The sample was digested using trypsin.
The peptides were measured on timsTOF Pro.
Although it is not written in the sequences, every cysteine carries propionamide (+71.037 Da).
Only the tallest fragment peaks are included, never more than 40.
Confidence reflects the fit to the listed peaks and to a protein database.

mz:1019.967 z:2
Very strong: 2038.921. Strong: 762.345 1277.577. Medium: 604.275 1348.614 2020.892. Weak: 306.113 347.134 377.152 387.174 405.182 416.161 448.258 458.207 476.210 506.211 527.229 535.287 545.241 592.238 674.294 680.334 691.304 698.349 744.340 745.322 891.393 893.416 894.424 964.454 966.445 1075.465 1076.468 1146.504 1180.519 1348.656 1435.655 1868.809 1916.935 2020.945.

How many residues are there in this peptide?
It contains 20 residues.

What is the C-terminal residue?
Lysine, i.e. K.

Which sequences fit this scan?
VASM[+15.9949]AQSAPSEAPSCSPFGK
Confidence: 99%

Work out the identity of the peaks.
448.26: y4
535.29: y5
893.42: y8
964.45: y9
1180.52: y11
1277.58: y12
1348.61: y13
1435.66: y14
891.39: y17^2
1868.81: y18
405.18: b4
476.21: b5
604.28: b6
691.30: b7
762.35: b8
1075.47: b11
1146.50: b12
1076.47: y10-NH3
387.17: b4-H2O
458.21: b5-H2O
698.35: b8-CH4SO
744.34: b8-H2O
745.32: b8-NH3
2038.92: parent
306.11: int(ASM[+15.9949])

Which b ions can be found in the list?
b4, b5, b6, b7, b8, b11 and b12.

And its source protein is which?
55 kDa erythrocyte membrane protein (MPP1, Q00013), residues 228 to 247.

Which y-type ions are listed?
y4, y5, y8, y9, y11, y12, y13, y14, y17 and y18.

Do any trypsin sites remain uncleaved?
None.